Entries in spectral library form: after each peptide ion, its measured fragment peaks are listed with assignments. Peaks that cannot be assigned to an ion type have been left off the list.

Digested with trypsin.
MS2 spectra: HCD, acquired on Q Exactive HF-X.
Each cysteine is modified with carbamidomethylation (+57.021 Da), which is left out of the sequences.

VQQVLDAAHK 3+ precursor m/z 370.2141
654.3657,325 (y6)
541.2795,821 (y5)
496.7722,181 (y9-NH3++)
496.2714,176 (y9-H2O++)
455.2646,362 (b4)
432.2436,205 (y8-H2O++)
426.2513,348 (y4)
356.1969,612 (b3)
339.1708,214 (b3-NH3)
284.1761,369 (y2)
266.1649,198 (y2-H2O)
228.1377,543 (b2)
200.1424,256 (a2)
147.1150,566 (y1)
130.0883,335 (y1-NH3)
129.1042,999 (y1-H2O)
110.0731,762 (immonium H)
101.0728,316 (immonium Q)
Confidence in the match: near certain, 99%

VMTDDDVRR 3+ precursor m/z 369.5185
859.4073,29 (y7-NH3)
758.3504,68 (y6-NH3)
643.3245,55 (y5-NH3)
545.3215,29 (y4)
528.2964,20 (y4-NH3)
504.2390,646 (y8++)
495.2322,146 (y8-H2O++)
447.1429,33 (internal-TDDD)
438.7182,999 (y7++)
430.2941,56 (y3)
429.7105,39 (y7-H2O++)
413.2661,46 (y3-NH3)
388.1940,83 (y6++)
379.6799,24 (y6-NH3++)
330.6792,339 (y5++)
314.1975,33 (y2-NH3)
273.1651,213 (y4++)
233.0977,36 (internal-MT)
231.1200,37 (b2)
217.0852,44 (internal-TD)
215.6509,535 (y3++)
205.1037,53 (internal-MT-CO)
203.1241,369 (a2)
189.0894,35 (internal-TD-CO)
175.1214,228 (y1)
112.0888,49 (immonium R-NH3)
104.0542,118 (immonium M)
Confidence in the match: near certain, 99%

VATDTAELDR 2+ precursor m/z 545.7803
991.4825,389 (y9)
973.4687,96 (y9-H2O)
920.4438,999 (y8)
819.3959,463 (y7)
704.3663,669 (y6)
603.3178,417 (y5)
537.2709,167 (prec-NH3++)
536.7760,161 (prec-H2O++)
532.2799,340 (y4)
487.2395,278 (y9-H2O++)
451.7202,149 (y8-H2O++)
403.2356,326 (y3)
290.1514,88 (y2)
272.1640,89 (b3)
175.1214,861 (y1)
171.1151,666 (b2)
143.1198,684 (a2)
102.0567,274 (immonium E)
Confidence in the match: near certain, 99%